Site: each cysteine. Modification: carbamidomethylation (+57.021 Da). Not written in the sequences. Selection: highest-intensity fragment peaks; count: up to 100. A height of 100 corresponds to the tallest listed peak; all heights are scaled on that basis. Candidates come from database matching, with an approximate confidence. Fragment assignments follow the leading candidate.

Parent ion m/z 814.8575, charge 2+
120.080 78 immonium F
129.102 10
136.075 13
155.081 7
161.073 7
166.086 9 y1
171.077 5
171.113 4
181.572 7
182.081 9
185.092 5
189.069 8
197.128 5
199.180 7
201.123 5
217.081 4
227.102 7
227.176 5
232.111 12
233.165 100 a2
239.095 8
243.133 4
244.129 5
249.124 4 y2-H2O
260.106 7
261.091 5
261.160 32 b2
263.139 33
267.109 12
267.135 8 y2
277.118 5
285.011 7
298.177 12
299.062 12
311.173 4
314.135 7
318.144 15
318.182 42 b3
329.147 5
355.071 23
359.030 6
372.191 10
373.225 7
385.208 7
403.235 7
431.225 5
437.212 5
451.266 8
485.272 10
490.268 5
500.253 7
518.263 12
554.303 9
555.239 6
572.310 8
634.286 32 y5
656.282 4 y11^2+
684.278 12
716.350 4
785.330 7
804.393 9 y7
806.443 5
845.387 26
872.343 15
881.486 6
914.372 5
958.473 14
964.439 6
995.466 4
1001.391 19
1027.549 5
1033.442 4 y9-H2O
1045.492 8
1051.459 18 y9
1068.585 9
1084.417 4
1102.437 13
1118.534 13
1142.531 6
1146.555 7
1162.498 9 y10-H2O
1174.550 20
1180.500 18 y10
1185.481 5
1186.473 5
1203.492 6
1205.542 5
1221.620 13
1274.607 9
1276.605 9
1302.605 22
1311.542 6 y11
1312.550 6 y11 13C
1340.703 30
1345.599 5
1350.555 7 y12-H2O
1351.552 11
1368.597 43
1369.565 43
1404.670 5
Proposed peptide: FLGMESCGIHETTF
Confidence: near certain, 99%
Runners-up: none close
Mods: only the fixed ones | Elemental formula: C71H105N17O23S2 | Theoretical neutral mass: 1627.7011 Da | Precursor mass error: -0.4 ppm | Share of listed intensity explained: 32% | Backbone bonds with an ion: 8 of 13 | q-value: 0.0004 | Cleavage: one end was not made by the enzyme | Order not shown by the fragments: F1-L2, S6-C7, G8-I9, H10-T12

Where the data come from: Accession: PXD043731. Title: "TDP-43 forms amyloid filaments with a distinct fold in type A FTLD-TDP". Sample source (organism): Homo sapiens. Protease: chymotrypsin. Measured on Orbitrap Eclipse (HCD).